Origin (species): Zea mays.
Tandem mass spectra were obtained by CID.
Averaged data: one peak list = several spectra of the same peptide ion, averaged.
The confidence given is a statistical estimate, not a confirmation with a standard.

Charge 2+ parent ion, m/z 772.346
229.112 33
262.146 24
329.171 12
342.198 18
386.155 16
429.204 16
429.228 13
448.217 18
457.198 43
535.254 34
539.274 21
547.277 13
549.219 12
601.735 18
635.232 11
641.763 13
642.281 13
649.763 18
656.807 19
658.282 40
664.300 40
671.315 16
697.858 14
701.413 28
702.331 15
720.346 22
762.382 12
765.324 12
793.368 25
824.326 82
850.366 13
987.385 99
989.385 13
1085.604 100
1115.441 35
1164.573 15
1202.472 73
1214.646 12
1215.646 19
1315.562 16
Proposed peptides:
* EVLSQYC[Carbamidomethyl]ESWSR | 99%
Elemental formula: C66H98N18O23S
Fragment assignments: 262.146 y2, 535.254 y4, 664.300 y5, 824.326 y6, 987.385 y7, 1115.441 y8, 1202.472 y9, 601.735 y9^2, 1315.562 y10, 658.282 y10^2, 229.112 b2, 342.198 b3, 429.228 b4, 720.346 b6, 549.219 y8-H2O^2, 649.763 y10-NH3^2, 539.274 b5-H2O, 702.331 b6-H2O, 329.171 int(LSQ)